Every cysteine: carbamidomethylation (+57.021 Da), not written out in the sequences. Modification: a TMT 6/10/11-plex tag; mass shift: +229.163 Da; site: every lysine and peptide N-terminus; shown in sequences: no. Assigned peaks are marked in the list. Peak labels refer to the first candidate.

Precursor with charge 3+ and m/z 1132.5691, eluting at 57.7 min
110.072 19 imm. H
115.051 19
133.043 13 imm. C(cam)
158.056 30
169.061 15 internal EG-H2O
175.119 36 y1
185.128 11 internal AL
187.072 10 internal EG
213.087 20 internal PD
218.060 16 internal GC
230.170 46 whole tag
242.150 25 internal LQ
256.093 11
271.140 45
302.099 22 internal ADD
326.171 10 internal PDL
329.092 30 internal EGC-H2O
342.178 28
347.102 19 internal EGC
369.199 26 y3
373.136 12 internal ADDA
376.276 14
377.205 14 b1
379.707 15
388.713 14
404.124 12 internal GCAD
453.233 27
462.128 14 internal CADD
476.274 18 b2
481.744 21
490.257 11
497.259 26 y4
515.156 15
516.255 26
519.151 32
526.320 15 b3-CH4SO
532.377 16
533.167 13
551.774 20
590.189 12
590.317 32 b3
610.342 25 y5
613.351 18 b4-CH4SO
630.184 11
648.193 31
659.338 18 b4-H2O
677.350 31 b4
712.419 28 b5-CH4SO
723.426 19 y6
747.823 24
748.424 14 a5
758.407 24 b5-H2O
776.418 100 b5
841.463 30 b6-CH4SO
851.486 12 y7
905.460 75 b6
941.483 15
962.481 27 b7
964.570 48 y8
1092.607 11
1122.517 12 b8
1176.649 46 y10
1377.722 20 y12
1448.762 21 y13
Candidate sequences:
1) M[+15.9949]VNSVEGCADDALAGLVASNPDLQLLQGHR (confidence 0.99)
Monoisotopic mass: 3394.6812 Da
Intensity explained: 69%
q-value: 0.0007
Source protein: Triokinase/FMN cyclase (Tkfc, Q8VC30)
Position in protein: 6-35
Organism: Mus musculus
Observed mass: 3394.685 Da

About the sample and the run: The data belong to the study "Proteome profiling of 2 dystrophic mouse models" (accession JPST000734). The sample derives from Mus musculus. The digestion used trypsin. Peptides were fragmented with HCD and the spectra were recorded on Q Exactive.